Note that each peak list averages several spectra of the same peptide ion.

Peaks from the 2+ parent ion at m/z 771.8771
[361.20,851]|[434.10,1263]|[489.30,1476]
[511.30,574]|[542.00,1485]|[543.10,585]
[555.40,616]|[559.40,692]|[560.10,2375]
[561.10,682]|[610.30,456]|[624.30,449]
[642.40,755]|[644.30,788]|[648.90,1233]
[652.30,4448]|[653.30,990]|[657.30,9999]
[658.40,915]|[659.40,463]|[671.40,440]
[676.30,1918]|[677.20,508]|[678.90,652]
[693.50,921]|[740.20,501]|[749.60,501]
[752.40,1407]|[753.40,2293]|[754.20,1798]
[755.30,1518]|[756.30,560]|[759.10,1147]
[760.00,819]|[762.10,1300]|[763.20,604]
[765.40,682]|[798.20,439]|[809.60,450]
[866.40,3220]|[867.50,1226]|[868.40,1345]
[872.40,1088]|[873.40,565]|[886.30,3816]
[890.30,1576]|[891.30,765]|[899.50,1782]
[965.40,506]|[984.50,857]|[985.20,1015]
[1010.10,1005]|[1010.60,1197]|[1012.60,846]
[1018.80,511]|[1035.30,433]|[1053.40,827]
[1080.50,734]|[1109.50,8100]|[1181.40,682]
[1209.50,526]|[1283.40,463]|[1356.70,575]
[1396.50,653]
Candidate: SCDQPLEIPNGEIK
Probability: 99%
Close rivals: -
Elemental formula: C65H107N17O24S
Calculated mass: 1541.7396 Da
Bonds covered: 7 of 13
Order not fixed by the main ion series: S1-Q4, E7-I8, N10-E12
Explained peaks:
y6: 657.30
y10: 1109.50
b8: 886.30
y5: 560.10
y7-NH3: 753.40
y8: 899.50
y7-H2O: 752.40
b8-H2O: 868.40
b4: 434.10
y6 isotope: 658.40
y9: 1012.60
b6: 644.30
b10-NH3: 1080.50
y5 isotope: 561.10
b13: 1396.50
y10++: 555.40
b9-H2O: 965.40
b12: 1283.40
y11-H2O++: 610.30

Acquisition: Organism of origin: Rattus norvegicus. The fragments were produced by CID. Fragment m/z values are accurate only to about 0.5.